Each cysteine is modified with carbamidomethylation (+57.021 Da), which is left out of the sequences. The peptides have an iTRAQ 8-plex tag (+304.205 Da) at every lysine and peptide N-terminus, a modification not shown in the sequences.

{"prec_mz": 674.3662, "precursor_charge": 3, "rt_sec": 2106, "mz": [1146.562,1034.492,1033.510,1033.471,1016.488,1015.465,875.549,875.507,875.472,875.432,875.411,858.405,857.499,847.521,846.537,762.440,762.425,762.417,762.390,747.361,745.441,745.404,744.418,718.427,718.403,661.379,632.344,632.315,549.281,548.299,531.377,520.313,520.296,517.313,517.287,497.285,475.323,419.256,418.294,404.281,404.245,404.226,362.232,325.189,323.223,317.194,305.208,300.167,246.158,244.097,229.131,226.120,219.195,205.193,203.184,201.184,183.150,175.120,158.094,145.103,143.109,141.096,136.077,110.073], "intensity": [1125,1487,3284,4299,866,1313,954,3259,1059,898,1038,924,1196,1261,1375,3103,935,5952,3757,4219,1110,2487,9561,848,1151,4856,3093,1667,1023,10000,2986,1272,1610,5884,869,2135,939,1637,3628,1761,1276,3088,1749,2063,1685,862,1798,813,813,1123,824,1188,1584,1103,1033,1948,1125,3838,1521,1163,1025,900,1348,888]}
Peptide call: GGELTLLGTQDDISAAR [0.90]
Formula: C78[13C]7H145N24[15N]O31
Calculated mass: 2020.0744 Da
Residues the ladder does not order: G8-T9
Peak identities:
- y1-NH3+, 158.09
- y1+, 175.12
- y2-NH3+, 229.13
- y2+, 246.16
- y3-NH3+, 300.17
- y3+, 317.19
- b1+, 362.23
- y4+, 404.23
- b2+, 419.26
- y5+, 517.31
- a3+, 520.30
- b3+, 548.30
- y6+, 632.34
- b4+, 661.38
- b5-H2O+, 744.42
- y7+, 747.36
- b5+, 762.43
- a6+, 847.52
- b6-H2O+, 857.50
- y8-NH3+, 858.41
- y8+, 875.43
- b6+, 875.51
- y10-H2O+, 1015.47
- y10+, 1033.47
- y11+, 1146.56

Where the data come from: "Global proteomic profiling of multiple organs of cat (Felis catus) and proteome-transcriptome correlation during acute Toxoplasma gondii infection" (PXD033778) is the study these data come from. Organism of origin: Felis catus. Sample details: time: 7 days post-infection. Protease: trypsin. The measurements were made on TripleTOF 5600.